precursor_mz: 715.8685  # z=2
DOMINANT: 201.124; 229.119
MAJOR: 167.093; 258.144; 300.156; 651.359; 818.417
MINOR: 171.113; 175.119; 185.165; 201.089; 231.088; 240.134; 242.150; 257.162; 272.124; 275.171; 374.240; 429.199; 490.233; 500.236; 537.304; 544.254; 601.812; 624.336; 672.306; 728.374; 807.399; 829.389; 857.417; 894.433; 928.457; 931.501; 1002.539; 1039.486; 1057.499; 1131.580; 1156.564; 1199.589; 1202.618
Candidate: DLAEAIH[Carbamidomethyl]SYVQK (confidence 0.90)
PTMs: carbamidomethylation on H7 | Theoretical neutral mass: 1429.7201 Da | Precursor error: +1.6 ppm | Intensity explained: 76% | Cleavages seen: 9 of 11 | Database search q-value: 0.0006 | Precursor neutral mass: 1429.722 Da
Peak labels: 201.089: int AE, 201.124: a2+, 229.119: b2+, 257.162: y2-H2O+, 258.144: y2-NH3+, 272.124: int AEA, 275.171: y2+, 300.156: b3+, 374.240: y3+, 429.199: b4+, 500.236: b5+, 537.304: y4+, 544.254: int H[Carbamidomethyl]SYV, 601.812: y10++, 624.336: y5+, 807.399: b7+, 818.417: y6+, 894.433: b8+, 931.501: y7+, 1002.539: y8+, 1039.486: b9-H2O+, 1057.499: b9+, 1131.580: y9+, 1156.564: b10+, 1202.618: y10+

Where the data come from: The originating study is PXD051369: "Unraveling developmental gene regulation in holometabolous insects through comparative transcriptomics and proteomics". Origin (species): Bombyx mori. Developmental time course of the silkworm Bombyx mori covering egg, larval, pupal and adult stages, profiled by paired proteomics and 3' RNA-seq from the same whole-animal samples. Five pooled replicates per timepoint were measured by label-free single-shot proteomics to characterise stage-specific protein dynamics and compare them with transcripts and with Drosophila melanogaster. The sample: material: whole animal; time: egg, freshly laid (white); stage: egg. Protein cleavage by trypsin. Data were collected with HCD fragmentation on Orbitrap Exploris 480.